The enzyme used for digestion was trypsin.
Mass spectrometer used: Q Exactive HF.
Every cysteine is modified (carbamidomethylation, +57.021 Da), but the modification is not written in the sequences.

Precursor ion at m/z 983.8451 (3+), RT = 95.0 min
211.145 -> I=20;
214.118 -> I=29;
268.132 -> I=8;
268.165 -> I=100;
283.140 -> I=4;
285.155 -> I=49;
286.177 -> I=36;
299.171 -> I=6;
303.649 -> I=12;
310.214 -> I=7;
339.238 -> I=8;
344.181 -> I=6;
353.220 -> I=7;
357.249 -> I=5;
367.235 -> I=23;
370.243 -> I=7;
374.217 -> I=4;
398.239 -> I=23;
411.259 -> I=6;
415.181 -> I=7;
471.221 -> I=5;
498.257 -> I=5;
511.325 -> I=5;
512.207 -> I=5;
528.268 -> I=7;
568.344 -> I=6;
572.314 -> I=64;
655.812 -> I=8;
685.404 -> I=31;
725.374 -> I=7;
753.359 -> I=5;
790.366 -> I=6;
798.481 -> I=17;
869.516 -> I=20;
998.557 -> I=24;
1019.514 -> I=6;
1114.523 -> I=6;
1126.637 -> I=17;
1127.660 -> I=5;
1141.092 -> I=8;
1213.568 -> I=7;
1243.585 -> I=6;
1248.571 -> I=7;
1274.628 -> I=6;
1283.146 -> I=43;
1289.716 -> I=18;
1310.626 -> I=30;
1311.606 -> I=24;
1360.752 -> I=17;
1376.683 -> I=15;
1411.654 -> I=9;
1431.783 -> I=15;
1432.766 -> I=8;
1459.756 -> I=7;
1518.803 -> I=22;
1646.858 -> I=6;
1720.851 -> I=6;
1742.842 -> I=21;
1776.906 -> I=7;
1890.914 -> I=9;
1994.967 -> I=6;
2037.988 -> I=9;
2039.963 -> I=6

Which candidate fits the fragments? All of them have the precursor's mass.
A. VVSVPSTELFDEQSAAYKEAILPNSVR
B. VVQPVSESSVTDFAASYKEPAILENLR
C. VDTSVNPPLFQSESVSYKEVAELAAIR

VVSVPSTELFDEQSAAYKEAILPNSVR, labeled A.

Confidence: 0.99
Explained peaks: 211.145 [int. LP]; 268.165 [b_3-18]; 286.177 [b_3]; 344.181 [int. TEL]; 367.235 [b_4-18]; 415.181 [int. PSTE]; 528.268 [int. PSTEL]; 572.314 [y_5]; 685.404 [y_6]; 798.481 [y_7]; 869.516 [y_8]; 998.557 [y_9]; 1019.514 [y_18^2]; 1126.637 [y_10]; 1274.628 [y_23-17^2]; 1283.146 [y_23^2]; 1289.716 [y_11]; 1360.752 [y_12]; 1431.783 [y_13]; 1518.803 [y_14]; 1646.858 [y_15]; 2037.988 [y_18]